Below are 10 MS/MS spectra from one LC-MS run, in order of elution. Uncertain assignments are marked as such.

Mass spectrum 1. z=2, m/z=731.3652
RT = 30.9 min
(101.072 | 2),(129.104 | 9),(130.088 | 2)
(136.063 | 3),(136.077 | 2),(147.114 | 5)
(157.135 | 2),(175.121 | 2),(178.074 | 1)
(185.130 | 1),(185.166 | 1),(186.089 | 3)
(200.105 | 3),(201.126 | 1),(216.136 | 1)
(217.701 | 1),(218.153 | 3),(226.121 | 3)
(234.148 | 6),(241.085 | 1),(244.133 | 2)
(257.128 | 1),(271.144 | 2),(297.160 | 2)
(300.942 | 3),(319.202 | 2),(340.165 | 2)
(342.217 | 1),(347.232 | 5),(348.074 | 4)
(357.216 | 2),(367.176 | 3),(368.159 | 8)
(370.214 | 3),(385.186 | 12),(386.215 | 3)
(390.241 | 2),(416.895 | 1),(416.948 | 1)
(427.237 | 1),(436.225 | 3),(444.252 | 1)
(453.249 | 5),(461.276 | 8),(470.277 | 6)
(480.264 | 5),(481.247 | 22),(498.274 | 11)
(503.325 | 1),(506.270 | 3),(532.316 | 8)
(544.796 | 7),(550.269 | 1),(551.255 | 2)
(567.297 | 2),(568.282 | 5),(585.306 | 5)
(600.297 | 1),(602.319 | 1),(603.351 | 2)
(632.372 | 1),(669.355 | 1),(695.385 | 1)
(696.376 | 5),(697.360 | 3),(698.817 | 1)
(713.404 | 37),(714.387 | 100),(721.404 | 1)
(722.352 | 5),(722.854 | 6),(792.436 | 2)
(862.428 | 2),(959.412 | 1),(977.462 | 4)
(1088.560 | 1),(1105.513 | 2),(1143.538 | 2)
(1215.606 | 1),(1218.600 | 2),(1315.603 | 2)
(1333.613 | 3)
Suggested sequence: KDIQDN[Deamidated]DELATAK
How sure: good
Matched peaks: 101.072: imm. Q | 129.104: y_1-H2O | 130.088: y_1-NH3 | 147.114: y_1 | 201.126: y_2-NH3 | 216.136: a_2 | 218.153: y_2 | 226.121: b_2-H2O | 244.133: b_2 | 319.202: y_3 | 357.216: b_3 | 390.241: y_4 | 503.325: y_5 | 600.297: b_5 | 632.372: y_6 | 722.352: p-H2O++ | 722.854: p-NH3++ | 862.428: y_8 | 959.412: b_8 | 977.462: y_9 | 1105.513: y_10 | 1143.538: b_10 | 1218.600: y_11 | 1315.603: b_12 | 1333.613: y_12

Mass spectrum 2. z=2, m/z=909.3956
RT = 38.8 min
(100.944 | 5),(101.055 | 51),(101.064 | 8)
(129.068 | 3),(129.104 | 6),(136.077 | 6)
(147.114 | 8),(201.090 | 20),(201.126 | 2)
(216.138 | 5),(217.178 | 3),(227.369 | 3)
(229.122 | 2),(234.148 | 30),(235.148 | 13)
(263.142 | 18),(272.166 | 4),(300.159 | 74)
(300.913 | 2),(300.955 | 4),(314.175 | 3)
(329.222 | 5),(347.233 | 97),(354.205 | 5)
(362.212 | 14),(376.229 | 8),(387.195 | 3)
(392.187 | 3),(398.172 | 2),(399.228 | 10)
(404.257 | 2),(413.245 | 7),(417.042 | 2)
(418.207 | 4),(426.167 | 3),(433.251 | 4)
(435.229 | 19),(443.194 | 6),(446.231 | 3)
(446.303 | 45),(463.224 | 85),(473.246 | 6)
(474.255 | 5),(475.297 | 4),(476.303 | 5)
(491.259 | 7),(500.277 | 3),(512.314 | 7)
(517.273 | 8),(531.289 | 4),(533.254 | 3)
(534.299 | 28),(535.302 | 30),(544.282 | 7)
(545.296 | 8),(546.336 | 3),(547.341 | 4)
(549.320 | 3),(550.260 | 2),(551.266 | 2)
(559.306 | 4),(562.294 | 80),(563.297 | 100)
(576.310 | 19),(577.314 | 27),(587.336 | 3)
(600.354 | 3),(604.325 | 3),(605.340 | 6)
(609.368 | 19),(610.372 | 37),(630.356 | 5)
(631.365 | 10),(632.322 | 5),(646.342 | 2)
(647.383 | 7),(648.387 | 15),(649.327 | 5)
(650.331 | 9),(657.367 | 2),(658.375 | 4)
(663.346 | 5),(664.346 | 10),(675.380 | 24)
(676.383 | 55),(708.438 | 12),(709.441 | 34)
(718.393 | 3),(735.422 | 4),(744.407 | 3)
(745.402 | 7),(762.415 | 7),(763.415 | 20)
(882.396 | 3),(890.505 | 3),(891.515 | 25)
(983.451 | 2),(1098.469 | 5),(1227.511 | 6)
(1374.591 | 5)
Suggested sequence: GAENAFEDTSDEM[Oxidation]GLSK with an M+1 precursor
How sure: good
Protein match: Glutamine synthetase (glnA, A0A9Q3XSG2)
Matched peaks: 129.068: b_2 | 129.104: y_1-H2O | 147.114: y_1 | 216.138: y_2-H2O | 234.148: y_2 | 329.222: y_3-H2O | 347.233: y_3 | 404.257: y_4 | 426.167: b_5-NH3 | 443.194: b_5 | 882.396: y_8 | 983.451: y_9 | 1098.469: y_10 | 1227.511: y_11 | 1374.591: y_12

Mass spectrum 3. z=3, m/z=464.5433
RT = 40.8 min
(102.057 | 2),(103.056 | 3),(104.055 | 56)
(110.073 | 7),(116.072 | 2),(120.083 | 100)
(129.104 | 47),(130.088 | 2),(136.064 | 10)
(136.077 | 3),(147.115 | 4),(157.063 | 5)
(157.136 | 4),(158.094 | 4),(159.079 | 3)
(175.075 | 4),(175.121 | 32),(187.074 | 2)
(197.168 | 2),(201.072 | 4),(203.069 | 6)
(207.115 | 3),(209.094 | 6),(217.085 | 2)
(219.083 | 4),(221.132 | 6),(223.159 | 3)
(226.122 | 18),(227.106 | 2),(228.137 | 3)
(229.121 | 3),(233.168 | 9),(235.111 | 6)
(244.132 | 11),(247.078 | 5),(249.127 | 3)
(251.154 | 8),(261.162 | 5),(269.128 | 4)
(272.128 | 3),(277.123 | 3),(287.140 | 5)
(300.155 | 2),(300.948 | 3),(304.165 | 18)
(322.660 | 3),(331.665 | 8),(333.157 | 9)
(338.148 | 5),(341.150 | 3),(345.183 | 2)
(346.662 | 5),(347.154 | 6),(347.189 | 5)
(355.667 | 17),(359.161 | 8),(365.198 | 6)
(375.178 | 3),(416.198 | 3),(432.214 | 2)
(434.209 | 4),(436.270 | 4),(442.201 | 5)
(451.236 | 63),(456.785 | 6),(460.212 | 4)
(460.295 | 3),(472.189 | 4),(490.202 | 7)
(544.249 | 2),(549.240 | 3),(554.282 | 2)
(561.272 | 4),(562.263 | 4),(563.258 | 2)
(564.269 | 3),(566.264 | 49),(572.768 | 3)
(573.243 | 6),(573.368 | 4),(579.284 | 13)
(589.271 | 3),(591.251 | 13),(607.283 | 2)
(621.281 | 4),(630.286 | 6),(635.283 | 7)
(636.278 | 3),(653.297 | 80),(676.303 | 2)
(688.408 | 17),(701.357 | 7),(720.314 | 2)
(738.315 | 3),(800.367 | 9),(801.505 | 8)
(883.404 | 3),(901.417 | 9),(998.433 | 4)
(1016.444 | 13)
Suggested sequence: MDKDTFSDFER with an M+1 precursor
How sure: firm
Matched peaks: 102.057: imm. E | 104.055: imm. M | 120.083: imm. F | 158.094: y_1-NH3 | 175.075: internal SD-CO | 175.121: y_1 | 203.069: internal SD | 207.115: internal FS-CO | 217.085: internal DT | 219.083: a_2 | 221.132: internal TF-CO | 226.122: y_3++ | 235.111: internal FS | 244.132: internal DK | 247.078: b_2 | 249.127: internal TF | 277.123: internal FE | 287.140: y_2-NH3 | 304.165: y_2 | 345.183: internal KDT | 359.161: internal DKD | 375.178: b_3 | 434.209: y_3-NH3 | 451.236: y_3 | 460.212: internal DKDT | 472.189: b_4-H2O | 490.202: b_4 | 549.240: y_4-NH3 | 563.258: a_5 | 566.264: y_4 | 572.768: y_9++ | 573.243: b_5-H2O | 591.251: b_5 | 621.281: y_10-H2O++ | 630.286: y_10++ | 635.283: y_5-H2O | 653.297: y_5 | 720.314: b_6-H2O | 738.315: b_6 | 800.367: y_6 | 883.404: y_7-H2O | 901.417: y_7 | 998.433: y_8-H2O | 1016.444: y_8

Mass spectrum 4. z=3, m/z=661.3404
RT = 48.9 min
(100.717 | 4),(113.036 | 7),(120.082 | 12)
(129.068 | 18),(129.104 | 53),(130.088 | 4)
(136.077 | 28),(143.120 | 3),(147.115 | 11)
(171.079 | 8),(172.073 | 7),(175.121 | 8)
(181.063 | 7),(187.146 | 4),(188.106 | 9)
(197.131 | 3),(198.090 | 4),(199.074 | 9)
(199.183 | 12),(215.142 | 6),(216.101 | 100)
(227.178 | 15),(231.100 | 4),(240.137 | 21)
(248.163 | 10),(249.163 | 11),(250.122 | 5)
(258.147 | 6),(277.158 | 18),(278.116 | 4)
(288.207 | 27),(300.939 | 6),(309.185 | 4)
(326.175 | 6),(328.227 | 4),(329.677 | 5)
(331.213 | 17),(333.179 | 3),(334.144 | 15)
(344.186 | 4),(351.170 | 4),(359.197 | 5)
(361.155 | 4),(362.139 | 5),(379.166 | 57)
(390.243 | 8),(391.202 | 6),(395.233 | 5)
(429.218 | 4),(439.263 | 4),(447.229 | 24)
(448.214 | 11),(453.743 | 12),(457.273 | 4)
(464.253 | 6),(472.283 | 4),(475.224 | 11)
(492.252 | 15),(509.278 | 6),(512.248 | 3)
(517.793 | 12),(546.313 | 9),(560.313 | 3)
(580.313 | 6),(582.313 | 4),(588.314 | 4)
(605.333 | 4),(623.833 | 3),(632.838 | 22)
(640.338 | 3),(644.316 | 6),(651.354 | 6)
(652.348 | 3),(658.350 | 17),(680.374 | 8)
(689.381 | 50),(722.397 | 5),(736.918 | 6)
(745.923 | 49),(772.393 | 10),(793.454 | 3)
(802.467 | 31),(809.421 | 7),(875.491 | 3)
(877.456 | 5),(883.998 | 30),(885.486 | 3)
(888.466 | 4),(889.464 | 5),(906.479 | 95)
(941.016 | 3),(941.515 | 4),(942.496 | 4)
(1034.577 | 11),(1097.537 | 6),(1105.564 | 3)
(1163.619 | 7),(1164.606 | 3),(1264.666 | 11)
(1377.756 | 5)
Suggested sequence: DKTGVFTGAYGINPIN[Deamidated]GEK
How sure: tentative
Matched peaks: 120.082: imm. F | 129.104: y_1-H2O | 130.088: y_1-NH3 | 136.077: imm. Y | 147.115: y_1 | 258.147: y_2-H2O | 329.677: y_6++ | 333.179: y_3 | 448.214: y_4 | 512.248: b_10-NH3++ | 640.338: y_6-H2O | 658.350: y_6 | 772.393: y_7 | 877.456: b_9 | 885.486: y_8 | 942.496: y_9 | 1097.537: b_11 | 1105.564: y_10

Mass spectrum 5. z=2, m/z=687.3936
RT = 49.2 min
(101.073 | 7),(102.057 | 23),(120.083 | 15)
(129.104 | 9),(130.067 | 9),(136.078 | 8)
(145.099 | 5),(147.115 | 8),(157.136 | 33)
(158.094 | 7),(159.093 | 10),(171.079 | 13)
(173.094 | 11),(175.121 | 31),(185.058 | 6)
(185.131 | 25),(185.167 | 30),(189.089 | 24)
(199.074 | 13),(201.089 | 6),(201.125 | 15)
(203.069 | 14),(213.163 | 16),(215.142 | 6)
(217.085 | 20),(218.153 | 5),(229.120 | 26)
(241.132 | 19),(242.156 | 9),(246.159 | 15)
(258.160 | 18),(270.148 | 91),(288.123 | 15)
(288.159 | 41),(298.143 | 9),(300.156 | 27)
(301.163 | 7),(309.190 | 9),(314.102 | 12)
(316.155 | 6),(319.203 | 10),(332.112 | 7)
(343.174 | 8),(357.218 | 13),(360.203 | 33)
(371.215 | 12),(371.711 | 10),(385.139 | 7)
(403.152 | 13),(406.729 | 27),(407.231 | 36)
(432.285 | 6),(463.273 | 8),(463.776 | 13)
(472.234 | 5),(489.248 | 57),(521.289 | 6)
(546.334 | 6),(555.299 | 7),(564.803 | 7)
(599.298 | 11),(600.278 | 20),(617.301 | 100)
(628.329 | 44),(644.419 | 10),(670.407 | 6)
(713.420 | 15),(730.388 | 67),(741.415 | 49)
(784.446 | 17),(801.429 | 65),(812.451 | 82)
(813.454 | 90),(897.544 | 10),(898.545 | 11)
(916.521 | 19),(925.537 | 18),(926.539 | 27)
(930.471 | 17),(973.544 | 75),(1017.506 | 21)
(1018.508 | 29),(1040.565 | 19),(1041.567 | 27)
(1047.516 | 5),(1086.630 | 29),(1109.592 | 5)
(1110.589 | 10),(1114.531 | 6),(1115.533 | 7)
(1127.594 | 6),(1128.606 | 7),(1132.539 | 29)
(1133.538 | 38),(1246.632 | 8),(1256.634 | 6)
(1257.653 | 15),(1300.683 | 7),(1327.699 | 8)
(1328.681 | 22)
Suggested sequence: STVIGN[Deamidated]ALANITAK
How sure: good
Matched peaks: 129.104: y_1-H2O | 147.115: y_1 | 171.079: b_2-H2O | 189.089: b_2 | 201.125: y_2-NH3 | 218.153: y_2 | 270.148: b_3-H2O | 288.159: b_3 | 319.203: y_3 | 357.218: y_7-NH3++ | 432.285: y_4 | 546.334: y_5 | 916.521: y_9 | 973.544: y_10 | 1086.630: y_11

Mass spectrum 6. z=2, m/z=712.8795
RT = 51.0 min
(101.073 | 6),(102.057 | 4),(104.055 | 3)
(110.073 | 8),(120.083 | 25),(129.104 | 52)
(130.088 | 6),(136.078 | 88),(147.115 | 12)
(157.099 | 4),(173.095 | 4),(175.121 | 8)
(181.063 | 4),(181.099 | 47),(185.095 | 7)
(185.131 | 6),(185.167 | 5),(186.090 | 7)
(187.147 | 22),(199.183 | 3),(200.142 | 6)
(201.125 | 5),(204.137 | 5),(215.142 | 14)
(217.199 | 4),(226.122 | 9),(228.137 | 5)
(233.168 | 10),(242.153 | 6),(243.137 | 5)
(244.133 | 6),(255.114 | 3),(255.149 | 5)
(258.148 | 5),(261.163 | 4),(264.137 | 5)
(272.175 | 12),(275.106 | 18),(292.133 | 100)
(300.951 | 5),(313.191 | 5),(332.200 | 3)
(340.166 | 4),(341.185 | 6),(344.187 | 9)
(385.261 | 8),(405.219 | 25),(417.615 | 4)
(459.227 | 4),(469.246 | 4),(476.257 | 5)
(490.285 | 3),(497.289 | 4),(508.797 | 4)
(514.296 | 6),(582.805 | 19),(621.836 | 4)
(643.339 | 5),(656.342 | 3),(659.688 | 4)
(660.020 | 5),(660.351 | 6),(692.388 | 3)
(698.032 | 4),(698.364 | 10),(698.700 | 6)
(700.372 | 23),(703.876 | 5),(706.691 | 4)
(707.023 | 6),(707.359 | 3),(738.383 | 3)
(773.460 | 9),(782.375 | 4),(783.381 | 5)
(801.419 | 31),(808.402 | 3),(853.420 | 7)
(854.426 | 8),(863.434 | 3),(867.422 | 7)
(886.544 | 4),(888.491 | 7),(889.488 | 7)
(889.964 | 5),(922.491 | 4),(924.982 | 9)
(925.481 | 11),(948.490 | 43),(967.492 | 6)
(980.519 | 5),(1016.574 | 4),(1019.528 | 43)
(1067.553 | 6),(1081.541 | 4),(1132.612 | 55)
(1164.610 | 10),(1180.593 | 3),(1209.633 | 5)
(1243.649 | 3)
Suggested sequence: YQLAFTGEELPR with an M+1 precursor
How sure: firm
Matched peaks: 101.073: imm. Q | 102.057: imm. E | 120.083: imm. F | 136.078: imm. Y | 175.121: y_1 | 185.131: internal LA | 215.142: internal EL-CO | 242.153: internal QL | 243.137: internal EL | 255.149: y_2-NH3 | 264.137: a_2 | 272.175: y_2 | 275.106: b_2-NH3 | 292.133: b_2 | 313.191: internal QLA | 332.200: internal LAF | 385.261: y_3 | 405.219: b_3 | 459.227: b_4-NH3 | 476.257: b_4 | 621.836: y_11-H2O++ | 700.372: y_6 | 801.419: y_7 | 948.490: y_8 | 1019.528: y_9 | 1132.612: y_10 | 1243.649: y_11-NH3

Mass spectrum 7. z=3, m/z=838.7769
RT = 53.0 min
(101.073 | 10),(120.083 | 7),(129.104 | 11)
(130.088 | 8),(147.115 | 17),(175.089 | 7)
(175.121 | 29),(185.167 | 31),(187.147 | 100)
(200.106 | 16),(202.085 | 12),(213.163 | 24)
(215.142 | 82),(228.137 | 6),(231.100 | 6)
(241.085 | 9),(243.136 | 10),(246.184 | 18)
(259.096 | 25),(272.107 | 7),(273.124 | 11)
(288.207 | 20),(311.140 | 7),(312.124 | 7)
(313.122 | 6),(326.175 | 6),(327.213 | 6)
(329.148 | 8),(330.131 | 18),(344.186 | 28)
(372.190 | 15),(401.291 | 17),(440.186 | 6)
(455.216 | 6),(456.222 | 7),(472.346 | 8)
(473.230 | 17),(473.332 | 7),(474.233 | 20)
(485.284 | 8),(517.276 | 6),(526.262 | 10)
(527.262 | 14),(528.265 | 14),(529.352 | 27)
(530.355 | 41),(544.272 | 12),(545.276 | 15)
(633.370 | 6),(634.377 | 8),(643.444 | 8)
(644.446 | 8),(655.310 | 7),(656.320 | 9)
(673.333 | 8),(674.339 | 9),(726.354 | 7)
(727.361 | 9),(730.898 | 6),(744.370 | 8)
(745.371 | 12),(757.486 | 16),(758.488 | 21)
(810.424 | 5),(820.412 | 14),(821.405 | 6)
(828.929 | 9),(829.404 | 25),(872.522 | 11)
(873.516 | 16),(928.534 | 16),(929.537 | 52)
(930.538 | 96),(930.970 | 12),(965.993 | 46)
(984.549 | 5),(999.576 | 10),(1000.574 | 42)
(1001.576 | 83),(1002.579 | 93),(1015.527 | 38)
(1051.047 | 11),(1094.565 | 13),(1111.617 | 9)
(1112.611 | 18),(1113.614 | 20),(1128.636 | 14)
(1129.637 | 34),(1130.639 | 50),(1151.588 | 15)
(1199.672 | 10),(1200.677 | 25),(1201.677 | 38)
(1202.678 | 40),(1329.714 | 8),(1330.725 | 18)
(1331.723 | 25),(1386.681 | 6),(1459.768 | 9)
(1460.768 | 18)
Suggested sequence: VLNSAVAN[Ammonia-loss]AENNFSLDREDLIVK
How sure: speculative
Runners-up: VLNSAVANAEN[Ammonia-loss]NFSLDREDLIVK [speculative]; VLNSAVANAENN[Ammonia-loss]FSLDREDLIVK [speculative]
The doubt is over which residue is modified.
Matched peaks under the best match: 120.083: imm. F | 129.104: y_1-H2O | 130.088: y_1-NH3 | 147.115: y_1 | 185.167: a_2 | 213.163: b_2 | 246.184: y_2 | 485.284: b_5 | 965.993: y_17++ | 1015.527: y_18++ | 1051.047: y_19++ | 1094.565: y_20++ | 1151.588: y_21++

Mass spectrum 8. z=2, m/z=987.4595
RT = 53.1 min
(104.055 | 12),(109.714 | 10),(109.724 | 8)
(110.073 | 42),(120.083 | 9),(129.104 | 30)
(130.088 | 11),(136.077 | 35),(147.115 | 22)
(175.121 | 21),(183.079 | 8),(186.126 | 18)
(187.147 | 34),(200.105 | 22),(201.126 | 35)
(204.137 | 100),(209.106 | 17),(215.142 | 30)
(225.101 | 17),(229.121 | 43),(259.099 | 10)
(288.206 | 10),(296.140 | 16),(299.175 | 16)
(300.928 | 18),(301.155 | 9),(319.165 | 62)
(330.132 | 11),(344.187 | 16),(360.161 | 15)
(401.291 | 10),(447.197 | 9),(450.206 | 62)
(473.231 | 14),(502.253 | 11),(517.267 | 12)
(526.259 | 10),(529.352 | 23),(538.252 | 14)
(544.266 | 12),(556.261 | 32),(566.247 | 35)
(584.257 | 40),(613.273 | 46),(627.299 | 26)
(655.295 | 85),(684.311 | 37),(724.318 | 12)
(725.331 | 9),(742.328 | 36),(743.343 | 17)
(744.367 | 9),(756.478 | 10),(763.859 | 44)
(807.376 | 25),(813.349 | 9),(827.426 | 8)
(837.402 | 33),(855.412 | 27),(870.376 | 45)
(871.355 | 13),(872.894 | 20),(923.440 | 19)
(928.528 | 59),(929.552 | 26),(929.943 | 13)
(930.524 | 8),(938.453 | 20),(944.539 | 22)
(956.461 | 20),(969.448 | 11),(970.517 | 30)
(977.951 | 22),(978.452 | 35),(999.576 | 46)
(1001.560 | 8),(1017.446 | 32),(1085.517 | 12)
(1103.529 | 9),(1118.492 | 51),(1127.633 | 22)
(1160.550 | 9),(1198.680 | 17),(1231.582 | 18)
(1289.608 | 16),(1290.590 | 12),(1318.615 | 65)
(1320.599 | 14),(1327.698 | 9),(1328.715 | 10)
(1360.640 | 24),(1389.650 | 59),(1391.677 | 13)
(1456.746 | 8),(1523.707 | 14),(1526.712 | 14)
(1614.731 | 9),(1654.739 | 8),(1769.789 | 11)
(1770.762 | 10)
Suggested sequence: DIMSHASLTFGEAYMDGK with an M+1 precursor
How sure: firm
Matched peaks: 104.055: imm. M | 110.073: imm. H | 120.083: imm. F | 129.104: y_1-H2O | 130.088: y_1-NH3 | 136.077: imm. Y | 147.115: y_1 | 186.126: y_2-H2O | 187.147: internal LT-CO | 201.126: a_2 | 204.137: y_2 | 209.106: internal HA | 215.142: internal LT | 225.101: internal SH | 229.121: b_2 | 296.140: internal SHA | 301.155: y_3-H2O | 319.165: y_3 | 360.161: b_3 | 447.197: b_4 | 450.206: y_4 | 556.261: a_5 | 566.247: b_5-H2O | 584.257: b_5 | 613.273: y_5 | 627.299: a_6 | 655.295: b_6 | 684.311: y_6 | 724.318: b_7-H2O | 742.328: b_7 | 763.859: y_14++ | 807.376: y_15++ | 813.349: y_7 | 837.402: b_8-H2O | 855.412: b_8 | 870.376: y_8 | 872.894: y_16++ | 938.453: b_9-H2O | 956.461: b_9 | 977.951: p-H2O++ | 978.452: p-H2O++ iso1 | 1017.446: y_9 | 1085.517: b_10-H2O | 1103.529: b_10 | 1118.492: y_10 | 1160.550: b_11 | 1231.582: y_11 | 1289.608: b_12 | 1318.615: y_12 | 1360.640: b_13 | 1389.650: y_13 | 1523.707: b_14 | 1526.712: y_14 | 1654.739: b_15

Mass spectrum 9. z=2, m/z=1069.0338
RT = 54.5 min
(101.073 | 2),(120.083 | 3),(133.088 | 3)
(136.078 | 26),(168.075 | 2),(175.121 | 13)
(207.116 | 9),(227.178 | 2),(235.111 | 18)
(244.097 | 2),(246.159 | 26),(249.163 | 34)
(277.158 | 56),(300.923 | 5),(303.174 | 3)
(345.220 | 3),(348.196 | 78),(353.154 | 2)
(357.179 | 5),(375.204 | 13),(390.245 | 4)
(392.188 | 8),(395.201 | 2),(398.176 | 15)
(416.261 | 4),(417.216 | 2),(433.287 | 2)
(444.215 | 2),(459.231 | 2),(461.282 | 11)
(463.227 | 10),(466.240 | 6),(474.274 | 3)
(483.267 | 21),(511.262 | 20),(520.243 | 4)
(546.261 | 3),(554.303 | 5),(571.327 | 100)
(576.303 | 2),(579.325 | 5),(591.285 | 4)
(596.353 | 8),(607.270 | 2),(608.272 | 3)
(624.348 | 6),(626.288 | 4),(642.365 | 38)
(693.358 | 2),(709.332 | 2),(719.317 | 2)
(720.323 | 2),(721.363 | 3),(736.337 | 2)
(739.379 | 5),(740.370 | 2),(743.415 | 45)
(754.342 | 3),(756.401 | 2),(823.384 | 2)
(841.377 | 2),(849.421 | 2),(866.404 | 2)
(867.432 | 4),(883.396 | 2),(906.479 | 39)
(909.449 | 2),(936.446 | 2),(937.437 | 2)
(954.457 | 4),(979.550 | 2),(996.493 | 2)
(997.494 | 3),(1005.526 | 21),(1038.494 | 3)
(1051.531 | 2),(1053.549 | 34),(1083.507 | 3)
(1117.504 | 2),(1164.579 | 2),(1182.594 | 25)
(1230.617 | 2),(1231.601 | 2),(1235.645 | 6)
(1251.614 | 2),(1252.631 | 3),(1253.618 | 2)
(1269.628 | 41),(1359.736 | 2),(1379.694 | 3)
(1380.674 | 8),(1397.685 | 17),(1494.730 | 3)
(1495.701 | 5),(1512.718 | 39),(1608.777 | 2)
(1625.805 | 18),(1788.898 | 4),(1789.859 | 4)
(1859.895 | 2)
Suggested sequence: LYAYLDQSEFYTAPVEAR with an M+1 precursor
How sure: firm
Protein match: Phosphoserine aminotransferase (serC, A0ABM9V0C1)
Matched peaks: 101.073: imm. Q | 120.083: imm. F | 136.078: imm. Y | 175.121: y_1 | 207.116: internal YA-CO | 235.111: internal YA | 244.097: internal DQ | 246.159: y_2 | 249.163: a_2 | 277.158: b_2 | 348.196: b_3 | 357.179: internal LDQ | 375.204: y_3 | 392.188: internal YLD | 398.176: internal YAY | 444.215: internal LDQS | 463.227: internal AYLD | 474.274: y_4 | 483.267: a_4 | 511.262: b_4 | 520.243: internal YLDQ | 554.303: y_5-NH3 | 571.327: y_5 | 596.353: a_5 | 624.348: b_5 | 642.365: y_6 | 721.363: b_6-H2O | 739.379: b_6 | 743.415: y_7 | 849.421: b_7-H2O | 867.432: b_7 | 906.479: y_8 | 937.437: b_8-NH3 | 1053.549: y_9 | 1083.507: b_9 | 1164.579: y_10-H2O | 1182.594: y_10 | 1251.614: y_11-H2O | 1269.628: y_11 | 1397.685: y_12 | 1495.701: y_13-NH3 | 1512.718: y_13 | 1608.777: y_14-NH3 | 1625.805: y_14 | 1859.895: y_16

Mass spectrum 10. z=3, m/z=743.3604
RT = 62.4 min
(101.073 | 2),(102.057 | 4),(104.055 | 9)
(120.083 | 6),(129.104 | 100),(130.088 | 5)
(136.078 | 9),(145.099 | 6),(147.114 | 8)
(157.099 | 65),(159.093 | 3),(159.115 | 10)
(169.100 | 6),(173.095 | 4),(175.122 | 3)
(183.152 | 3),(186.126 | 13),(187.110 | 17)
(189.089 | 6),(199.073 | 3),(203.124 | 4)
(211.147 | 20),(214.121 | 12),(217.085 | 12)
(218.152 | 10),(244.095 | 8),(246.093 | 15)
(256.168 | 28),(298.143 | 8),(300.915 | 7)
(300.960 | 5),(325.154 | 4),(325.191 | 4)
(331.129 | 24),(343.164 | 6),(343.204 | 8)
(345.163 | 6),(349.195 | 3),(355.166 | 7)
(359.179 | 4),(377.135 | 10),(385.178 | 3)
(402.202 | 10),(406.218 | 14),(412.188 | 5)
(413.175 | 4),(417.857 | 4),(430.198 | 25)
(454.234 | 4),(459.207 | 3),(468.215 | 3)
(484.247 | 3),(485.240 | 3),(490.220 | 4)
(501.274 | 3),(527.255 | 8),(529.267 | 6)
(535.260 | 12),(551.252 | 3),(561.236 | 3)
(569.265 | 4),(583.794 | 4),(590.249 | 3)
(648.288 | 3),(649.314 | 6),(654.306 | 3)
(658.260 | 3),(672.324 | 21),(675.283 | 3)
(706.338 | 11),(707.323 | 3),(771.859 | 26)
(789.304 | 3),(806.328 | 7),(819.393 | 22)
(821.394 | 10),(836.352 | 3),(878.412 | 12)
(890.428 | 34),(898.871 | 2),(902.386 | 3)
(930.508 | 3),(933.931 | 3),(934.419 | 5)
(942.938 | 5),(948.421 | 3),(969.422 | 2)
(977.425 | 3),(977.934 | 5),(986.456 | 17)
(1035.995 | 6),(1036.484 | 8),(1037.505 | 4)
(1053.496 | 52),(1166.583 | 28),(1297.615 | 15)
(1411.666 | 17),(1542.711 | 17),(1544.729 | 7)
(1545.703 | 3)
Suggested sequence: GVVSENVMNMLYAFHEGMAK with an M+1 precursor
How sure: firm
Protein match: Metaphase chromosome protein 1 (C122C_1008, A0A9Q3SXT5)
Matched peaks: 102.057: imm. E | 104.055: imm. M | 120.083: imm. F | 129.104: a_2 | 130.088: y_1-NH3 | 136.078: imm. Y | 147.114: y_1 | 157.099: b_2 | 159.115: internal VS-CO | 169.100: internal VS-H2O | 186.126: internal NV-CO | 187.110: internal VS | 189.089: internal SE-CO | 199.073: internal SE-H2O | 214.121: internal NV | 217.085: internal SE | 218.152: y_2 | 244.095: internal EN | 246.093: internal MN | 256.168: b_3 | 325.154: internal ENV-H2O | 325.191: b_4-H2O | 331.129: internal SEN | 343.164: internal ENV | 343.204: b_4 | 345.163: internal NVM | 349.195: y_3 | 359.179: internal NML | 377.135: internal MNM | 406.218: y_4 | 430.198: internal VSEN | 454.234: b_5-H2O | 459.207: internal NVMN | 490.220: internal MNML | 527.255: y_9++ | 535.260: y_5 | 569.265: b_6-NH3 | 583.794: y_10++ | 649.314: y_11++ | 654.306: y_6-H2O | 672.324: y_6 | 706.338: y_12++ | 771.859: y_13++ | 819.393: y_7 | 821.394: y_14++ | 878.412: y_15++ | 890.428: y_8 | 933.931: y_16-H2O++ | 934.419: y_16-NH3++ | 942.938: y_16++ | 977.934: y_17-NH3++ | 986.456: y_17++ | 1035.995: y_18++ | 1053.496: y_9 | 1166.583: y_10 | 1297.615: y_11 | 1411.666: y_12 | 1542.711: y_13

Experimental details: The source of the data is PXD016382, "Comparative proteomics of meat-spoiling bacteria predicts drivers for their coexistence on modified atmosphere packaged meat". Recorded for this sample: material: bacterial cells; medium: meat simulation medium; time: exponential growth phase. Proteins were digested with trypsin. Instrument used: Q Exactive HF-X. Fragmentation used: HCD.